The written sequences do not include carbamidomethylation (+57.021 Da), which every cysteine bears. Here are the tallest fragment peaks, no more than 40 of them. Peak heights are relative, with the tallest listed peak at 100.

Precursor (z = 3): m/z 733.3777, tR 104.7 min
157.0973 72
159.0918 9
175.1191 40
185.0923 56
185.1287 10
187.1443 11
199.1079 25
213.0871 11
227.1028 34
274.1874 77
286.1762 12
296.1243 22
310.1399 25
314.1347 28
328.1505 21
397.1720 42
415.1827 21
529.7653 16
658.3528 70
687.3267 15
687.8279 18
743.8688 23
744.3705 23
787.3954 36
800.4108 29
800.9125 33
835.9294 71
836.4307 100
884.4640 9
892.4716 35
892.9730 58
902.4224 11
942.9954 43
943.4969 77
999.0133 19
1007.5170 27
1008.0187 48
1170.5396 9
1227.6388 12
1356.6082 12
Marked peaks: 836.4307 y14²⁺ isotope; 274.1874 y2; 943.4969 y16²⁺ isotope; 157.0973 a2; 835.9294 y14²⁺; 658.3528 y6; 892.9730 y15²⁺ isotope; 185.0923 b2; 1008.0187 y17²⁺ isotope; 942.9954 y16²⁺; 397.1720 b4-H2O; 175.1191 y1; 787.3954 y7; 892.4716 y15²⁺; 227.1028 PE internal; 800.9125 y13²⁺ isotope; 800.4108 y13²⁺; 314.1347 b3; 1007.5170 y17²⁺; 310.1399 PET-H2O internal; 199.1079 PE-CO internal; 744.3705 y12²⁺ isotope; 743.8688 y12²⁺; 296.1243 b3-H2O; 415.1827 b4; 328.1505 PET internal; 687.8279 y11²⁺ isotope; 529.7653 y9²⁺; 687.3267 y11²⁺; 1356.6082 y11-NH3; 286.1762 TIA internal; 902.4224 y8; 185.1287 IA internal; 1170.5396 y10-NH3; 159.0918 imm W
Shortlist:
  SPETIALIWERDEPGTEVR [99%]
Modified residues: none; Molecular formula: C96H152N26O33; Share of listed intensity explained: 95%; Bonds covered: 13 of 18; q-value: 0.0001; Protein's organism: Mus musculus

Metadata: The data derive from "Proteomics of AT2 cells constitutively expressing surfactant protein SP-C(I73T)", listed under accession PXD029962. The material is from Mus musculus. The sample: strain: C57BL/6J; material: isolated lung alveolar type 2 cells; genotype: wild type (WT/CreERT). Cleaved with trypsin. Setup: Q Exactive HF, HCD.